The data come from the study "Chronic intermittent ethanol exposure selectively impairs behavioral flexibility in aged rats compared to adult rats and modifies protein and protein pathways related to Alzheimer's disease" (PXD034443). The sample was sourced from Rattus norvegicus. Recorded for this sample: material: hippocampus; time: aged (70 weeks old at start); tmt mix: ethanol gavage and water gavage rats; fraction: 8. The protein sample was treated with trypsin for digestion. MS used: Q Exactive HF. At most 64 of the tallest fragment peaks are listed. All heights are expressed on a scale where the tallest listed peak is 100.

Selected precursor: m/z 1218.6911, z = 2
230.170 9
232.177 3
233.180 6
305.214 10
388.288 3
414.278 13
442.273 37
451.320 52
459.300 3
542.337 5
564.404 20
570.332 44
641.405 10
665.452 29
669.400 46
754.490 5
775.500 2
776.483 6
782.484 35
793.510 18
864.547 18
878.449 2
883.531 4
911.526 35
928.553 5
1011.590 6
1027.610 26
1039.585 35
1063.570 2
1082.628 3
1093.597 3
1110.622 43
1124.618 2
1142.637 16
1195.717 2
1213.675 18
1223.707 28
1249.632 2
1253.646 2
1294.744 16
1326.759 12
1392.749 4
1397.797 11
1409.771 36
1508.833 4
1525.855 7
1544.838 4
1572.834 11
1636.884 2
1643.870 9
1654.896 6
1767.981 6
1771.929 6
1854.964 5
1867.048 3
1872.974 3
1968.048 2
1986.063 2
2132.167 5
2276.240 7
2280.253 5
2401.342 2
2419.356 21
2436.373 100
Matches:
- (+304.21)-HQVLEQALADYAQTIK(+304.21) 0.99
Modified residues: a TMTpro tag on the N-terminus and a TMTpro tag on K16; Formula: C97[13C]14H180N24[15N]4O32; Calculated mass: 2435.3670 Da; Precursor mass error: +0.3 ppm; Bond coverage: 15 of 15; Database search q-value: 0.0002; Source protein: Spectrin beta chain, non-erythrocytic 2 (Sptbn2, Q9QWN8); Order not fixed by the main ion series: none
Interpreted peaks: y1+ (451.320); y2+ (564.404); y3+ (665.452); y4+ (793.510); y5+ (864.547); y6+ (1027.610); y7+ (1142.637); y8+ (1213.675); y9+ (1326.759); y10+ (1397.797); y11+ (1525.855); y12+ (1654.896); y13+ (1767.981); y14+ (1867.048); b1+ (442.273); b2+ (570.332); b3+ (669.400); b4+ (782.484); b5+ (911.526); b6+ (1039.585); b7+ (1110.622); b8+ (1223.707); b9+ (1294.744); b10+ (1409.771); b11+ (1572.834); b12+ (1643.870); b13+ (1771.929); b14+ (1872.974); b15+ (1986.063); y4-H2O+ (775.500); y4-NH3+ (776.483); y7-H2O+ (1124.618); y11-NH3+ (1508.833); y12-H2O+ (1636.884); b7-NH3+ (1093.597); b10-NH3+ (1392.749); b14-H2O+ (1854.964); b15-H2O+ (1968.048); a1+ (414.278); a2+ (542.337); a3+ (641.405); a4+ (754.490); a5+ (883.531); a6+ (1011.590); a7+ (1082.628); a8+ (1195.717); a11+ (1544.838); prec+ (2436.373); cleaved tag (305.214)